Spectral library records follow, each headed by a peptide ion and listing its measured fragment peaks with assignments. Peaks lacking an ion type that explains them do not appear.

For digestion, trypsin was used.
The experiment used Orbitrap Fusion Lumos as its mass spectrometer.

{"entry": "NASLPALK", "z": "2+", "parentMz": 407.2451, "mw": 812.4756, "mz_array": [87.0547,101.1070,129.1016,130.0857,147.1125,158.0921,169.0607,186.0874,214.6471,255.1099,260.1969,282.1809,331.2351,369.2146,410.2775,428.2865,541.3719,628.4024], "intensity_array": [927,397,6957,4760,9999,3886,417,1095,710,474,5146,2712,991,512,415,9887,1014,2085], "label": ["a1","imm K","y1-H2O","y1-NH3","y1","a2","b2-NH3","b2","y4++","b3-H2O","y2","LPA internal","y3","ASLP internal","y4-H2O","y4","y5","y6"]}
Confidence: firm

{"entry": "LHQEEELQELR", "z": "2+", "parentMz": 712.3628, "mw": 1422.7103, "mz_array": [158.0921,175.1189,223.1549,230.1136,233.1393,240.0988,241.0814,242.1500,251.1498,258.1087,259.0945,266.1241,271.1789,288.2028,361.1960,362.1808,379.2091,387.1506,417.2429,528.2823,545.3036,578.2864,658.3888,703.8464,766.3319,769.4186,787.4299,879.4126,899.4545,916.4716,1027.5082,1045.5183,1155.5647,1156.5493,1173.5732,1310.6355], "intensity_array": [177,917,1240,232,145,220,355,242,4729,206,171,586,225,1167,121,235,763,189,308,161,407,352,871,264,325,193,822,293,286,1562,477,5942,2070,3645,9999,3549], "label": ["y1-NH3","y1","a2","QE-CO internal","b2-H2O","QE-H2O internal","EE-H2O internal","LQ internal","b2","QE internal","EE internal","HQ internal","y2-NH3","y2","b3-H2O","b3-NH3","b3","QEE internal","y3","y4-NH3","y4","y9-H2O++","y5","prec-NH3++","b6","y6-H2O","y6","b7","y7-NH3","y7","y8-H2O","y8","y9-H2O","y9-NH3","y9","y10"]}
Confidence: firm